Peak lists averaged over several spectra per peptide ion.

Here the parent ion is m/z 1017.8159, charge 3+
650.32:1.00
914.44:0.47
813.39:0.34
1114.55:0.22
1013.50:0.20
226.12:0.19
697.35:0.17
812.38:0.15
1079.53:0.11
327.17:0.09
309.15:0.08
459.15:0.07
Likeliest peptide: AADPQTLDPAVTIDNNDWTVTYPSYQR, 0.90
PTMs: none; Molecular formula: C134H199N35O47; Calculated monoisotopic mass: 3050.4258 Da; Explained intensity: 100%; Protein match: Probable D,D-dipeptide-binding periplasmic protein DdpA (ddpA, P76128); Protein positions: 37-63; Residues whose order the peaks leave open: A1-L7, P9-V11, T12-W18, P23-R27
Fragment assignments:
  226.12 internal PQ
  309.15 internal PQT-H2O
  327.17 internal PQT
  459.15 internal DNND
  650.32 y5
  697.35 b7
  812.38 b8
  813.39 y6
  914.44 y7
  1013.50 y8
  1079.53 b11
  1114.55 y9

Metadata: The sample was sourced from Escherichia coli. Fragmentation used: HCD.